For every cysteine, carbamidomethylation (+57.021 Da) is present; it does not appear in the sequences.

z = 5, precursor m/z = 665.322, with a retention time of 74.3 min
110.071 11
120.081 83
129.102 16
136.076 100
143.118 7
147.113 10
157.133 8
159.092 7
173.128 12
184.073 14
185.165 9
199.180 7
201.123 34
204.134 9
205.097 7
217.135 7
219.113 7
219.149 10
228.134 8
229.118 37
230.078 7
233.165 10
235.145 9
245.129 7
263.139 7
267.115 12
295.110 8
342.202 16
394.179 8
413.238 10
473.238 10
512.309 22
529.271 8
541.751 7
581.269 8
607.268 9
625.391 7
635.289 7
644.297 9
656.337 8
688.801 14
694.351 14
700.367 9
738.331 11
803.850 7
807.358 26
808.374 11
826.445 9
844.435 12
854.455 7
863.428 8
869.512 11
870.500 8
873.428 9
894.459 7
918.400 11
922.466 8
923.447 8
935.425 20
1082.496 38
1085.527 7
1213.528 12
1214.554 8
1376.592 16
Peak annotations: 147.11 is y1 +K, 204.13 is y2 +G, 529.27 is y5 +STH, 644.30 is y6 +D, 807.36 is y7 +Y, 935.43 is y8 +Q, 1082.50 is y9 +F, 541.75 is y9++, 1213.53 is y10 +M, 607.27 is y10++, 1376.59 is y11 +Y, 688.80 is y11++, 738.33 is y12++ +V, 803.85 is y13++ +M, 229.12 is b2 +VE, 342.20 is b3 +I, 512.31 is b5 +VA, 625.39 is b6 +I, 854.46 is b8 +ND, 129.10 is y1-H2O, 918.40 is y8-NH3, 201.12 is a2, 217.14 is internal PF-CO, 228.13 is internal IN, 230.08 is internal ND, 235.15 is internal VY-CO, 245.13 is internal PF, 263.14 is internal VY, 267.12 is internal YM-CO, 295.11 is internal YM, 394.18 is internal YMV, 413.24 is internal EIVA, 473.24 is internal DPFI, 700.37 is internal PFIDLN, 110.07 is imm H, 120.08 is imm F, 136.08 is imm Y
Best match: VEIVAINDPFIDLNYMVYMFQYDSTHGK 99%
Mods: none | Matched intensity: 73% | Backbone bonds with an ion: 16 of 27 | Order not fixed by the main ion series: V1-E2, V4-A5, N7-D8, P9-Y15, S24-H26
Probable co-eluting peptide: VTYVDFLAYDILDQYR, charge 3, m/z 665.33; its peaks: 581.27 is y4, 694.35 is y5, 922.47 is y7, 1085.53 is y8

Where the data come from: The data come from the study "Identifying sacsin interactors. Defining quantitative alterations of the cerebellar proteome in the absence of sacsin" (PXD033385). Species listed for the study: Homo sapiens and Mus musculus. Mouse cerebellum lysed in 8 M urea, in-solution trypsin digestion, label-free nLC-ESI-MS/MS on Orbitrap Exploris 480; sacsin immunoprecipitation eluates from differentiated SH-SY5Y cells analysed on Q Exactive HF. Recorded for this sample: strain: C57BL/6; material: cerebellum; genotype: wild type; extract: whole tissue lysate (8 M urea); method: Orbitrap Exploris 480. Proteins were digested with trypsin. Fragmentation used: HCD.